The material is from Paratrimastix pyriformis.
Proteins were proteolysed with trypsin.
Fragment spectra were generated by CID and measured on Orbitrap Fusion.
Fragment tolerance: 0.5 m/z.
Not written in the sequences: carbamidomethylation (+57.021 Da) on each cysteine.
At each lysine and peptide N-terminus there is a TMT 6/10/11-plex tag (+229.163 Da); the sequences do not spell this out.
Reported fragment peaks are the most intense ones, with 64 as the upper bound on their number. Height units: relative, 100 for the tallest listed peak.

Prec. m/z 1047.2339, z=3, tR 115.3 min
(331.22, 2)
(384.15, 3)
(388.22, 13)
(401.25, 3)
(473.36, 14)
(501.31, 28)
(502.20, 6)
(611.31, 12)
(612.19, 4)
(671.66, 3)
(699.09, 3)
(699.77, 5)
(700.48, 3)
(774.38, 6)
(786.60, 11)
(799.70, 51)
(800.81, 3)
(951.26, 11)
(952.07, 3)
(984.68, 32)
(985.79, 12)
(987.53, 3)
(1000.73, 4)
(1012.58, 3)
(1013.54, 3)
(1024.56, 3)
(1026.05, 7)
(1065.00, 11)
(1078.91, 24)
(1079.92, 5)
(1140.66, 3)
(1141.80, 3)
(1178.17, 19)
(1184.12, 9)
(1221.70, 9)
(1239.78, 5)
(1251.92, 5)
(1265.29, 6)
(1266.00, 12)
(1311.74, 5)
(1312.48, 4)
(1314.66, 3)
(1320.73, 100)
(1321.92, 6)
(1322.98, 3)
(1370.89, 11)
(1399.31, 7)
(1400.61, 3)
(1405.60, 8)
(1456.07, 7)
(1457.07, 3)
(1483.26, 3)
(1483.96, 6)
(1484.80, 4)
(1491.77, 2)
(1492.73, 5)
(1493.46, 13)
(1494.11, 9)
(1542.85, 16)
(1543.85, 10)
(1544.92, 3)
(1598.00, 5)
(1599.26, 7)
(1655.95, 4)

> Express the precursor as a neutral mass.
Taking the proton mass 1.00728 off the m/z and then multiplying by 3 gives 3138.680 Da.

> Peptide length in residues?
25 residues long.

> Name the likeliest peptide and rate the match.
TGIPTSPEQVGMDAQGKPLYPLPER
Probability correct: 0.99
Close rivals: none in contention

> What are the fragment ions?
799.70 -> y12++, 984.68 -> y8, 501.31 -> b3, 1078.91 -> b17++, 1542.85 -> b13, 473.36 -> a3, 388.22 -> b2, 985.79 -> y8 13C, 611.31 -> y5, 786.60 -> b6, 951.26 -> y15++, 1065.00 -> y17++, 1543.85 -> b13 13C, 1184.12 -> b19++, 1405.60 -> y24++, 1265.29 -> b20++, 774.38 -> y6, 502.20 -> b3 13C, 1598.00 -> y12, 1239.78 -> b10, 1000.73 -> y16++, 612.19 -> y5 13C, 1012.58 -> b8, 1140.66 -> b9, 401.25 -> y3, 331.22 -> b1

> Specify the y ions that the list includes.
y3, y5, y6, y8, y12, y15, y16, y17 and y24.

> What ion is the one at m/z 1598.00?
The peak at m/z 1598.00 comes from y12, that is, the last 12 residues (AQGKPLYPLPER), charge 1+.

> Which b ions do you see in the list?
b1, b2, b3, b6, b8, b9, b10, b13, b17, b19 and b20.